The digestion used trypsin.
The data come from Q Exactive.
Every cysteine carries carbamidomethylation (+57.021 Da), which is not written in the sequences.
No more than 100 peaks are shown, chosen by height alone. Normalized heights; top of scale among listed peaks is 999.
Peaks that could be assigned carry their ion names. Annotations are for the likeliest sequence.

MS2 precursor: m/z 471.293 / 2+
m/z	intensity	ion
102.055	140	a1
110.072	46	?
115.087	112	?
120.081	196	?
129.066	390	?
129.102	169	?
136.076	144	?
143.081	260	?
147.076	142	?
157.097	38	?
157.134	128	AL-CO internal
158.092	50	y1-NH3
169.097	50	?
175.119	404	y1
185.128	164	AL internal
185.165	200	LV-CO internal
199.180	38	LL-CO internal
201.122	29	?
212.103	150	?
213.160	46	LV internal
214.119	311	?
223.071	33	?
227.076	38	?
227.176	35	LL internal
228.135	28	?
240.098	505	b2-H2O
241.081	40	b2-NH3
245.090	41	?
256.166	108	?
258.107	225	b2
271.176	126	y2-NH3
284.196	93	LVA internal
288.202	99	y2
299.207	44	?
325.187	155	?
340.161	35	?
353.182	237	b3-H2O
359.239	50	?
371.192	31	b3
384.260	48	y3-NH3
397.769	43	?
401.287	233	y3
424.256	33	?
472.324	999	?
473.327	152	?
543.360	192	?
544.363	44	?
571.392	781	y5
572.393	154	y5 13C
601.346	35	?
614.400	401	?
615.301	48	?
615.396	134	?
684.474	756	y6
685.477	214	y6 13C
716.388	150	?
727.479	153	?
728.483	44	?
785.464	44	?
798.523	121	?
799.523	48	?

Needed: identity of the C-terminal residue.
It is arginine (R).

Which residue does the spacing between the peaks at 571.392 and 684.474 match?
The spacing of 113.082 matches leucine or isoleucine (L/I), whose residue mass is 113.084.

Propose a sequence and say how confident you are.
EQLVALLR (confidence 0.95)

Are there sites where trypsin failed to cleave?
No site was missed.